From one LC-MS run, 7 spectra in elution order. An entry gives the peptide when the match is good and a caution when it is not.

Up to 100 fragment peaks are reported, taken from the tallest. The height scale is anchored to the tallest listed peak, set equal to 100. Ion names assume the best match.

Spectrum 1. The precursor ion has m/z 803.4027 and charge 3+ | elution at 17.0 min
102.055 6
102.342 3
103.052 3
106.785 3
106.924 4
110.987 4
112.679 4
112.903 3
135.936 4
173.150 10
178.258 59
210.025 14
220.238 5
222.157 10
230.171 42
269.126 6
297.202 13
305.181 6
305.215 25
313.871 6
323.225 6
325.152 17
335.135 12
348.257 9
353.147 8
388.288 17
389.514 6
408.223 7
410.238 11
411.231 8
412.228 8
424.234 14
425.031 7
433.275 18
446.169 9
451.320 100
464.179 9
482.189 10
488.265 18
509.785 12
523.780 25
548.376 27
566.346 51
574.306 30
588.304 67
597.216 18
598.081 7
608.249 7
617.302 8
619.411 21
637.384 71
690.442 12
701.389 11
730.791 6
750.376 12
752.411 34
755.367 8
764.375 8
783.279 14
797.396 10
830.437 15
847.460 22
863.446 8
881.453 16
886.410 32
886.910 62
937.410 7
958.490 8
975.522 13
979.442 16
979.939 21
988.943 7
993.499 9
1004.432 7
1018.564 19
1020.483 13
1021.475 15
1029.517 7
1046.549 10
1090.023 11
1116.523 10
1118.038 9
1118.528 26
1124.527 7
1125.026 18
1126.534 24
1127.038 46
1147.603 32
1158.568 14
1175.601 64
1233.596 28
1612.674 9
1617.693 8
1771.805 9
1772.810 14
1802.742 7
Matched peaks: 102.055 -> immonium E, 305.215 -> tag ion, 353.147 -> int(PD[-18.0106]GT), 424.234 -> b4++, 433.275 -> b1, 451.320 -> y1, 482.189 -> int(PD[-18.0106]GTE), 488.265 -> b5++, 523.780 -> b6++, 566.346 -> y2, 588.304 -> b7++, 597.216 -> int(PD[-18.0106]GTED), 617.302 -> y9++, 637.384 -> y3, 701.389 -> b3-NH3, 752.411 -> y4, 755.367 -> b11-H2O++, 764.375 -> b11++, 797.396 -> prec-H2O+++, 830.437 -> b4-NH3, 847.460 -> b4, 863.446 -> y5-H2O, 881.453 -> y5, 886.410 -> b13++, 886.910 -> b13++ iso1, 958.490 -> b5-NH3, 975.522 -> b5, 979.442 -> b15++, 979.939 -> y15-NH3++, 1018.564 -> a6, 1046.549 -> b6, 1118.528 -> y8-H2O, 1147.603 -> a7, 1158.568 -> b7-NH3, 1175.601 -> b7, 1233.596 -> y9, 1771.805 -> b13, 1772.810 -> b13 iso1
Sequence: [+304.2071]-QREEQAEPD[-18.0106]GTEDADK[+304.2071] [0.50] / [+304.2071]-QREEQAEPDGT[-18.0106]EDADK[+304.2071] [0.40]
The site of the modification is ambiguous.
Observed mass: 2407.186 Da

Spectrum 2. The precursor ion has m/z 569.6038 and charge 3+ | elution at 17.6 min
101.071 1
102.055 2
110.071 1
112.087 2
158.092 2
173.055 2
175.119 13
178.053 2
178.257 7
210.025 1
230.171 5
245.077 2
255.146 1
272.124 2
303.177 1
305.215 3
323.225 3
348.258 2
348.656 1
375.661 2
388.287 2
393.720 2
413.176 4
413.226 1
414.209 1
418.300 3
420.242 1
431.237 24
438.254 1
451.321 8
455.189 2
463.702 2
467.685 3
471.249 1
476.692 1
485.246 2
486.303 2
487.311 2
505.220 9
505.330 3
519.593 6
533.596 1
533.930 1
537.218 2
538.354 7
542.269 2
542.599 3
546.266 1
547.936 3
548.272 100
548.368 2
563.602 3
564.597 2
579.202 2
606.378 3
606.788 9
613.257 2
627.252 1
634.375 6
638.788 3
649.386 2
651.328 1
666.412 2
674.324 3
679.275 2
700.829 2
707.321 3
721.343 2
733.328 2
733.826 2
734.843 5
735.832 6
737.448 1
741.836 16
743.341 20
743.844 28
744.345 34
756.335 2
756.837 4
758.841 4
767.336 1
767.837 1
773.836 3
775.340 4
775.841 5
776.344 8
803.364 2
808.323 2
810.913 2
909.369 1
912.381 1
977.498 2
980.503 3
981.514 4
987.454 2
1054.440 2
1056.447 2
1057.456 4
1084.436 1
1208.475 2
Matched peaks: 101.071 -> immonium Q, 102.055 -> immonium E, 112.087 -> immonium R-NH3, 158.092 -> y1-NH3, 175.119 -> y1, 303.177 -> y2, 305.215 -> tag ion, 413.176 -> y6++, 413.226 -> y3-H2O, 414.209 -> y3-NH3, 418.300 -> b1, 431.237 -> y3, 455.189 -> y7-NH3++, 463.702 -> y7++, 505.220 -> y8-CH4SO++, 505.330 -> b2, 537.218 -> y8++, 546.266 -> y4, 548.272 -> prec-CH4SO+++, 563.602 -> prec-H2O+++, 606.378 -> a3, 634.375 -> b3, 674.324 -> y5, 808.323 -> y6-NH3, 909.369 -> y7-NH3
Sequence: [+304.2071]-LSEM[+15.9949]TEQDQQR, carrying a sodium ion in place of a proton (+21.982 Da) at an undetermined site [0.90]
Observed mass: 1705.790 Da

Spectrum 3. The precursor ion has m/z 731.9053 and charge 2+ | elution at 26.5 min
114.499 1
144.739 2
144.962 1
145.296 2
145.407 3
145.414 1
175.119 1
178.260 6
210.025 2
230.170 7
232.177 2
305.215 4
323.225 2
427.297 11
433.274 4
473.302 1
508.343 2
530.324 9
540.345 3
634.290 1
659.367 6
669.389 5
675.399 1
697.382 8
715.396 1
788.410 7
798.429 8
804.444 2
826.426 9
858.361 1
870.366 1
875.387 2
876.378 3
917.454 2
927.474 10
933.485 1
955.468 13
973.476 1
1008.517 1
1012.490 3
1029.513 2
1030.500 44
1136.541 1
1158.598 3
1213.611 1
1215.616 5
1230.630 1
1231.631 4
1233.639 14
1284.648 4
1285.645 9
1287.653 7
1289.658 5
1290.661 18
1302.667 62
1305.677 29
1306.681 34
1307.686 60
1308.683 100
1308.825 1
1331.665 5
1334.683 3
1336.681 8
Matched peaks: 305.215 -> tag ion, 433.274 -> b1, 508.343 -> y2, 659.367 -> y3, 675.399 -> b3, 788.410 -> y4, 804.444 -> b4, 917.454 -> y5, 927.474 -> a5, 955.468 -> b5, 1012.490 -> b6
Sequence: [+304.2071]-QLEEEGK[+304.2071], carrying a sodium ion in place of a proton (+21.982 Da) at an undetermined site [0.40]
Observed mass: 1461.796 Da

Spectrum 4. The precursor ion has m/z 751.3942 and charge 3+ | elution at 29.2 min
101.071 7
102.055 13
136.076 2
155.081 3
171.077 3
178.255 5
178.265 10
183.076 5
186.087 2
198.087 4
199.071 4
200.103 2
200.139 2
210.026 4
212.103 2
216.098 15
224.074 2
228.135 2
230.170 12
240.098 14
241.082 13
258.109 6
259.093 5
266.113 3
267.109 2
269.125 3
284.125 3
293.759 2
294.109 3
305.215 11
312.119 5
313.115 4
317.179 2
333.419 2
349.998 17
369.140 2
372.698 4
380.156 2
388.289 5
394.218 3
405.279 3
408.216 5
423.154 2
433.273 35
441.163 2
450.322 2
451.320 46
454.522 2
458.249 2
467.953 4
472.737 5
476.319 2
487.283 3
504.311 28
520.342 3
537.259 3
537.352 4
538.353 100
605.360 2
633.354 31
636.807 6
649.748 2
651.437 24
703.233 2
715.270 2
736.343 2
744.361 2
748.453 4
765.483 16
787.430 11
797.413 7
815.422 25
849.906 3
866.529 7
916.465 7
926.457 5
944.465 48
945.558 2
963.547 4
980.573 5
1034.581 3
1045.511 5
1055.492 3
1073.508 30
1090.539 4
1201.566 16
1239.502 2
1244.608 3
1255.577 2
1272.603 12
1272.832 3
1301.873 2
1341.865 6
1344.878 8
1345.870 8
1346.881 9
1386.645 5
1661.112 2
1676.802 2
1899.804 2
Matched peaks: 101.071 -> immonium Q, 102.055 -> immonium E, 155.081 -> int(E[-18.0106]A-CO), 183.076 -> int(E[-18.0106]A), 186.087 -> int(AN), 198.087 -> int(NT-H2O), 200.103 -> int(QA), 200.139 -> int(NL-CO), 216.098 -> int(NT), 228.135 -> int(NL), 240.098 -> int(EQ-H2O), 241.082 -> int(EE[-18.0106]), 258.109 -> int(EQ), 259.093 -> int(EE), 294.109 -> int(AEE[-18.0106]-H2O), 305.215 -> tag ion, 312.119 -> int(AEE[-18.0106]), 405.279 -> a1, 433.273 -> b1, 441.163 -> int(EE[-18.0106]AE), 451.320 -> y1, 476.319 -> a2, 487.283 -> b2-NH3, 504.311 -> b2, 520.342 -> y2-H2O, 538.353 -> y2, 605.360 -> a3, 633.354 -> b3, 651.437 -> y3, 748.453 -> y4-NH3, 765.483 -> y4, 787.430 -> a5, 797.413 -> b5-H2O, 815.422 -> b5, 866.529 -> y5, 916.465 -> a6, 926.457 -> b6-H2O, 944.465 -> b6, 963.547 -> y6-NH3, 980.573 -> y6, 1034.581 -> y7-NH3, 1045.511 -> a7, 1055.492 -> b7-H2O, 1073.508 -> b7, 1201.566 -> b8, 1244.608 -> a9, 1255.577 -> b9-NH3, 1272.603 -> b9, 1386.645 -> b10
Sequence: [+304.2071]-QAEE[-18.0106]AEEQANTNLSK[+304.2071] [0.90]
Mass error: +1.3 ppm
Observed mass: 2251.161 Da
Residues the ladder does not order: E4-A5

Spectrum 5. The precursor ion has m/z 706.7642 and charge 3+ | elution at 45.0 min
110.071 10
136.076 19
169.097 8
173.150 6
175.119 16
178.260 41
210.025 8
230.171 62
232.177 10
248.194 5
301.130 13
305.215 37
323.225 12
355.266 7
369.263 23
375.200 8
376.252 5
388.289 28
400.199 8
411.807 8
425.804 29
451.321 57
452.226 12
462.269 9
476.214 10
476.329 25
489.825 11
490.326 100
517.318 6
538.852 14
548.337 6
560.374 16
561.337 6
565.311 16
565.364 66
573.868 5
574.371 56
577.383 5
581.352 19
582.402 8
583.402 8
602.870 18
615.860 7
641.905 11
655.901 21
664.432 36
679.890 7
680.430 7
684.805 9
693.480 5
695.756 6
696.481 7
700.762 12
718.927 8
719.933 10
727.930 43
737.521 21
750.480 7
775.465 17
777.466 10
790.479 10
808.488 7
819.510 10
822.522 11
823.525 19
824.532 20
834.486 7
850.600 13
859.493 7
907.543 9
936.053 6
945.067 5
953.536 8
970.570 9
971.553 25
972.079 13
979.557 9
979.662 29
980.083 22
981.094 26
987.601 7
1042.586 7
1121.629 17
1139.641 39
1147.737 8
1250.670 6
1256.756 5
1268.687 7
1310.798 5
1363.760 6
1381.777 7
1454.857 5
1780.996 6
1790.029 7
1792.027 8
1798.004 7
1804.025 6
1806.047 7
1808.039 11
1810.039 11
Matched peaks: no assignments
Sequence: no reliable match
Observed mass: 2117.271 Da

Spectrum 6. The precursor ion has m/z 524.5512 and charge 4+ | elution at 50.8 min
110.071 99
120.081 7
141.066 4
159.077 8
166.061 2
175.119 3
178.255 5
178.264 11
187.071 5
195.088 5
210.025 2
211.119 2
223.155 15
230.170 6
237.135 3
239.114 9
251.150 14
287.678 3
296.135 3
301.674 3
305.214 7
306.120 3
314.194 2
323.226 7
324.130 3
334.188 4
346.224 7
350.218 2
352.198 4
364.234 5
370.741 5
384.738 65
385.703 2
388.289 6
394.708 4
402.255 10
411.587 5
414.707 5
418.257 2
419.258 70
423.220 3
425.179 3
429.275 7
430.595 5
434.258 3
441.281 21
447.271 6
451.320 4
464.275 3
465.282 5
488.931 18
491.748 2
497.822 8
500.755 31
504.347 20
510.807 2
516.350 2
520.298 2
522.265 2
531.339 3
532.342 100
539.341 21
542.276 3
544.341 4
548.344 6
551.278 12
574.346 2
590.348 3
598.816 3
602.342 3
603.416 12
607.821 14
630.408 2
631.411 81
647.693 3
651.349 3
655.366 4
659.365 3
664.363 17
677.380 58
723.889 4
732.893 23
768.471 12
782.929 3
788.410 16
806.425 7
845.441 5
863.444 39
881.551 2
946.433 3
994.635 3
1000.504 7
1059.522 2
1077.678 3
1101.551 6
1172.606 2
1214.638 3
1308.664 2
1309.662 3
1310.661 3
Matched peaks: 110.071 -> immonium H, 159.077 -> int(GE-CO), 187.071 -> int(GE), 195.088 -> int(HG), 211.119 -> int(TH-CO), 223.155 -> int(HI-CO), 237.135 -> int(VH), 239.114 -> int(TH), 251.150 -> int(HI), 296.135 -> int(THG), 305.214 -> tag ion, 306.120 -> int(HGE-H2O), 324.130 -> int(HGE), 334.188 -> int(ITH-H2O), 350.218 -> int(LVH), 352.198 -> int(ITH), 364.234 -> int(HII), 384.738 -> b4++, 394.708 -> y4-H2O++, 411.587 -> b8+++, 419.258 -> b1, 423.220 -> y5-H2O++, 425.179 -> int(THGE), 430.595 -> b9+++, 441.281 -> b5++, 465.282 -> int(HIIT), 488.931 -> y10+++, 491.748 -> y6-H2O++, 497.822 -> b6++, 500.755 -> y6++, 504.347 -> a2, 520.298 -> prec-NH3++++, 532.342 -> b2, 539.341 -> b7-H2O++, 542.276 -> y7-H2O++, 551.278 -> y7++, 598.816 -> y8-H2O++, 603.416 -> a3, 607.821 -> y8++, 631.411 -> b3, 659.365 -> y3-H2O, 664.363 -> y9++, 677.380 -> y3, 723.889 -> y10-H2O++, 732.893 -> y10++, 768.471 -> b4, 788.410 -> y4-H2O, 806.425 -> y4, 845.441 -> y5-H2O, 863.444 -> y5, 881.551 -> b5, 994.635 -> b6, 1000.504 -> y6, 1077.678 -> b7-H2O, 1101.551 -> y7, 1214.638 -> y8
Sequence: [+304.2071]-NLVHIITHGEEK[+304.2071]D[-18.0106] [0.55] / [+304.2071]-NLVHIITHGEE[-18.0106]K[+304.2071]D [0.30]
The site of the modification is ambiguous.
Observed mass: 2094.176 Da

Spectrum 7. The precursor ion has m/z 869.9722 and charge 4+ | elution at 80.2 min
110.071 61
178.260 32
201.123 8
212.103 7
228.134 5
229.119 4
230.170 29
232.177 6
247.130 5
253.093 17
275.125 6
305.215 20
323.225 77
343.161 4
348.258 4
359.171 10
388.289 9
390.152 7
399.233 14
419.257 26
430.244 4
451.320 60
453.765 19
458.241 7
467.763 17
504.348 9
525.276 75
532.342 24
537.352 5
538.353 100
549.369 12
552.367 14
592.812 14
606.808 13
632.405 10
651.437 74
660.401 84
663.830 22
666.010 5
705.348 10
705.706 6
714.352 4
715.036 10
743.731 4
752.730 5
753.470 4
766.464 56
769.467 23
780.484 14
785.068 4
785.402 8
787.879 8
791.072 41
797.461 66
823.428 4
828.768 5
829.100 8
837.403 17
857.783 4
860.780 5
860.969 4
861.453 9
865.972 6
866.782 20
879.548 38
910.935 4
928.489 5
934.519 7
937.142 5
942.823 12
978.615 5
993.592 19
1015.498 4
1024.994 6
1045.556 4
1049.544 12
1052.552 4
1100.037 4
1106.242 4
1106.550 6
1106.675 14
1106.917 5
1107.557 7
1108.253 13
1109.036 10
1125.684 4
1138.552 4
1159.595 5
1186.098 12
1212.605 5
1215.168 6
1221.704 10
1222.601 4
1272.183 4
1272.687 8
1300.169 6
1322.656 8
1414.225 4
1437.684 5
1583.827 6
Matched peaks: 110.071 -> immonium H, 305.215 -> tag ion, 343.161 -> int(DLN), 390.152 -> int(HHD), 399.233 -> b4++, 419.257 -> b1, 467.763 -> b5++, 504.348 -> a2, 525.276 -> b6++, 532.342 -> b2, 606.808 -> b7++, 632.405 -> a3, 660.401 -> b3, 663.830 -> b8++, 705.348 -> b9-H2O++, 714.352 -> b9++, 769.467 -> a4, 797.461 -> b4, 837.403 -> b11-H2O++, 910.935 -> b12-H2O++, 934.519 -> b5, 1024.994 -> b14-H2O++, 1049.544 -> b6, 1138.552 -> b16-H2O++, 1212.605 -> b7
Sequence: [+304.2071]-NLQHHDYNTYTFLDLNLDLSK[+304.2071]FR picked at isotope +1 [0.60]
Observed mass: 3475.860 Da (M+1 peak)

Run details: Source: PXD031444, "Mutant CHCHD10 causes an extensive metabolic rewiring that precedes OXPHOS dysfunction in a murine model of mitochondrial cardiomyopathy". Origin (species): Mus musculus. Digested with trypsin. Instrument: Orbitrap Fusion Lumos; fragmentation: HCD.